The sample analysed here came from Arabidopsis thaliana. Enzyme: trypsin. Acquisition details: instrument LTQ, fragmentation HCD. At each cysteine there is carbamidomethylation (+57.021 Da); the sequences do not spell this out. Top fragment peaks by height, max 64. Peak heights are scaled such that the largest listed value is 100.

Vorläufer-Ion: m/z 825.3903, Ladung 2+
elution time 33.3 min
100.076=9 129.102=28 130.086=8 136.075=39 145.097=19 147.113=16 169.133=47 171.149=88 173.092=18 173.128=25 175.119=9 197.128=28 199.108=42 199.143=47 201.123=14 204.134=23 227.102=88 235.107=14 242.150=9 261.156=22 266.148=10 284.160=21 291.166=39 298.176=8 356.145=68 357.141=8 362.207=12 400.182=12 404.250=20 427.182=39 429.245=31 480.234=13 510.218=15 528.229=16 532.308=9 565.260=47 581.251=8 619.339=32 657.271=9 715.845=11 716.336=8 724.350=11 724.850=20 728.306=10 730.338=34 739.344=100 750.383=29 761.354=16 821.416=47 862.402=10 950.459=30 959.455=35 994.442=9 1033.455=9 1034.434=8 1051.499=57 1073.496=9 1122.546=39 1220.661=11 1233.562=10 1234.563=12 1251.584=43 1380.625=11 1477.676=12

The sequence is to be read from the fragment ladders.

Precursor m/z = 825.3903, charge = 2+, neutral mass = 1648.766 Da.

Reading from the C-terminal end, the y series starts at water plus a proton (19.018):
y1 147.113: +128.095 = K
y2 204.134: +57.021 = G
y3 291.166: +87.032 = S
y4 404.250: +113.084 = L/I
y5 532.308: +128.058 = Q
y6 619.339: +87.031 = S
y7 750.383: +131.044 = M
y8 821.416: +71.033 = A
y9 950.459: +129.043 = E
y10 1051.499: +101.040 = T
y11 1122.546: +71.047 = A
y12 1251.584: +129.038 = E
y13 1380.625: +129.041 = E
y14 1477.676: +97.051 = P
Last y ion to whole peptide (MH+): 172.10 = a gap consistent with A + T

b series (read from the N-terminus; start 1.007, a proton):
b2 173.092: +172.085 = a gap consistent with A + T
b ion 528.229: +355.137 = a gap that this step does not resolve

The steps fix <172.085>PEEATEAMSQLSGK, where a mass stands for residues that they leave open. I and L are not distinguished.

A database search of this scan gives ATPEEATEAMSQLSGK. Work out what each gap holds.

172.085: AT, 172.085 by calculation
The whole peptide comes to 1648.761 Da, against 1648.766 measured.

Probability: 0.99
Peaks accounted for:
y1-H2O 129.10
y1-NH3 130.09
a2 145.10
y1 147.11
b2 173.09
int(LS-CO) 173.13
int(TP) 199.11
int(LS) 201.12
y2 204.13
int(PE) 227.10
a3 242.15
y3 291.17
int(PEE) 356.15
y4 404.25
int(PEEA) 427.18
b5-H2O 510.22
b5 528.23
y5 532.31
b6-H2O 581.25
y6 619.34
int(PEEATE) 657.27
y14-H2O++ 730.34
y14++ 739.34
y7 750.38
y8 821.42
y9 950.46
y10 1051.50
y11 1122.55
y12-NH3 1234.56
y12 1251.58
y13 1380.63
y14 1477.68